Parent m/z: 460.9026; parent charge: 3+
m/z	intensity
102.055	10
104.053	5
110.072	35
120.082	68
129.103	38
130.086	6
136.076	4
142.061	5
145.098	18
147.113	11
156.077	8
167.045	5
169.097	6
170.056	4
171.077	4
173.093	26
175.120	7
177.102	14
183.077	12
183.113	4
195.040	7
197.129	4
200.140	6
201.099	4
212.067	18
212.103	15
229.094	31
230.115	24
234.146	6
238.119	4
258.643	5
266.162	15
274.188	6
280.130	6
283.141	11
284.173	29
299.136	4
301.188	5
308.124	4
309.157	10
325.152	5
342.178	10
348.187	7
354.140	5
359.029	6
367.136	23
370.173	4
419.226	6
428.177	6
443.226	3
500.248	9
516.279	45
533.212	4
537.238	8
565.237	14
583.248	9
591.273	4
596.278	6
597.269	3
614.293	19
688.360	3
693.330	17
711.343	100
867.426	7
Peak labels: imm(E) (102.055), imm(H) (110.072), y1-H2O (129.103), y1-NH3 (130.086), y1 (147.113), a2 (201.099), b2-NH3 (212.067), int TAG-H2O (212.103), b2 (229.094), int TAG (230.115), y2-H2O (266.162), y2 (284.173), y5-NH3²⁺ (299.136), b3-NH3 (325.152), b3 (342.178), int SEH (354.140), int PNSE (428.177), b4 (443.226), y4 (500.248), int PNSEH (565.237), y5-H2O (596.278), y5-NH3 (597.269), y5 (614.293), y6-H2O (693.330), y6 (711.343), y8 (867.426)
Best match: NNITAGVPNSEHK
P(correct): 0.99
Calculated mass: 1379.6793 Da
Precursor mass error: +4.8 ppm
Explained intensity: 53%
Cleavages seen: 9 of 12
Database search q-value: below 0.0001
Order not fixed by the main ion series: G6-V7, S10-E11

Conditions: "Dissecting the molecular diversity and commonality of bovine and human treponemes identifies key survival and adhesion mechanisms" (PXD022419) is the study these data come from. Experimental condition: material: cell pellet. The protease used was trypsin. Instrument | Q Exactive.